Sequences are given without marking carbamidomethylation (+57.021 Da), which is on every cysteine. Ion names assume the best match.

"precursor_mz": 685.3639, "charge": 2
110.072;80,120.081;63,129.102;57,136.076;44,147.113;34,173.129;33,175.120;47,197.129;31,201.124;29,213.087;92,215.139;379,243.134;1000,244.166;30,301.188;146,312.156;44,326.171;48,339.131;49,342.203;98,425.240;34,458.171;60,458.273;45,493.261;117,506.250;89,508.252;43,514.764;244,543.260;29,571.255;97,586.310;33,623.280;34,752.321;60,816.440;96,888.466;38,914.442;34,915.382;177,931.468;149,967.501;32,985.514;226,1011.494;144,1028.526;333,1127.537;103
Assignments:
y(1)	147.113
y(2)	244.166
y(3)	301.188
y(7)	816.440
y(8)	931.468
y(9)	1028.526
y(9)^2	514.764
b(2)	243.134
b(3)	342.203
y(1)-H2O	129.102
y(8)-NH3	914.442
y(9)-NH3	1011.494
y(9)-NH3^2	506.250
a(2)	215.139
VP internal	197.129
PD internal	213.087
VPD internal	312.156
EVP internal	326.171
ID: LEVPDMN[+0.9840]IRGPK [moderate, 75%]; else LEVPDMNIR[+0.9840]GPK [very weak, 20%]
Positional isomers that this scan does not fully resolve.
Source protein: Neuroblast differentiation-associated protein AHNAK (AHNAK, Q09666) | Protein positions: 2482-2493

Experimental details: In terms of species, the sample is from Homo sapiens. Enzyme: trypsin. Fragment ions were generated by HCD.